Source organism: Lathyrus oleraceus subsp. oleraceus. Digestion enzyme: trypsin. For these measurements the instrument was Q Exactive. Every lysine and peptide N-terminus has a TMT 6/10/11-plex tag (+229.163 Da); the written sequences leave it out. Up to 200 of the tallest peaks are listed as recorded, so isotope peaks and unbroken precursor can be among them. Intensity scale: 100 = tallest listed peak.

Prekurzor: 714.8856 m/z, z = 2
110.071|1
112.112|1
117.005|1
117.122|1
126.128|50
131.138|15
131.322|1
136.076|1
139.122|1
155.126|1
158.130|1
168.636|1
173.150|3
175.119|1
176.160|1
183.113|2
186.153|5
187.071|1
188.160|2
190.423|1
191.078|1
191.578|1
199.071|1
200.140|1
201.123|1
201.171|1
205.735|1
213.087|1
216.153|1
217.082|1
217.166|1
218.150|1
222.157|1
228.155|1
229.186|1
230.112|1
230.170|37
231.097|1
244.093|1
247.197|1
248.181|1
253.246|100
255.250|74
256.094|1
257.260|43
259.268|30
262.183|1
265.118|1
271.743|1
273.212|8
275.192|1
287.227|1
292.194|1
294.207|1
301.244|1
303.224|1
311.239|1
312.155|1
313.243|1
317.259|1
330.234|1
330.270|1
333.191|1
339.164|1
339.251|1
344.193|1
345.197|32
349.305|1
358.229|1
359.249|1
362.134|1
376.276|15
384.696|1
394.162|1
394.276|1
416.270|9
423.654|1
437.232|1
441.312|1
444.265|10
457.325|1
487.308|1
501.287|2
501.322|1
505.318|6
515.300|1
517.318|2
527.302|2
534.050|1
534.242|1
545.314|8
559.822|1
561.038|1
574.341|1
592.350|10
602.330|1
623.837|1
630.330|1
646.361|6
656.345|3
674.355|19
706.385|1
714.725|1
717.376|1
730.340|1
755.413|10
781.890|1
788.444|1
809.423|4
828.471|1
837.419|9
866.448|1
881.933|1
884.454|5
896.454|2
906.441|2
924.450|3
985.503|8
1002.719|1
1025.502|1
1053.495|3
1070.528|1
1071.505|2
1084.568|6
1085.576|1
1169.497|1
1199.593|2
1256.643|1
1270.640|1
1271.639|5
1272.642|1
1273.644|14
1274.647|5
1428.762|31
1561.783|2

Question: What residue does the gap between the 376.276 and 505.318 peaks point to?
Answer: The match is glutamate (E): gap 129.042, residue mass 129.043.

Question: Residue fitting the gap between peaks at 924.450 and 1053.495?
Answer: Difference 129.045, in line with glutamate (E) (residue mass 129.043).

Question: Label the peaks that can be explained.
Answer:
* 376.276 = y1
* 505.318 = y2
* 592.350 = y3
* 755.413 = y4
* 884.454 = y5
* 985.503 = y6
* 1084.568 = y7
* 345.197 = b1
* 444.265 = b2
* 545.314 = b3
* 674.355 = b4
* 837.419 = b5
* 924.450 = b6
* 1053.495 = b7
* 359.249 = y1-NH3
* 487.308 = y2-H2O
* 574.341 = y3-H2O
* 866.448 = y5-H2O
* 527.302 = b3-H2O
* 656.345 = b4-H2O
* 906.441 = b6-H2O
* 416.270 = a2
* 517.318 = a3
* 646.361 = a4
* 809.423 = a5
* 896.454 = a6
* 1025.502 = a7
* 1428.762 = p
* 394.162 = int(TEY)
* 136.076 = Y immonium
* 230.170 = tag ion
* 126.128 = tag reporter
* 131.138 = tag reporter
* 1085.576 = y7 13C

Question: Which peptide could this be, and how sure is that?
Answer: {"DVTEYSEK": 0.99}

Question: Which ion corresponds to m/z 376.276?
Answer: The annotation at m/z 376.276 is y1, which stands for the last residue (K), charge 1+.

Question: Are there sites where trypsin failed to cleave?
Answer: It has none.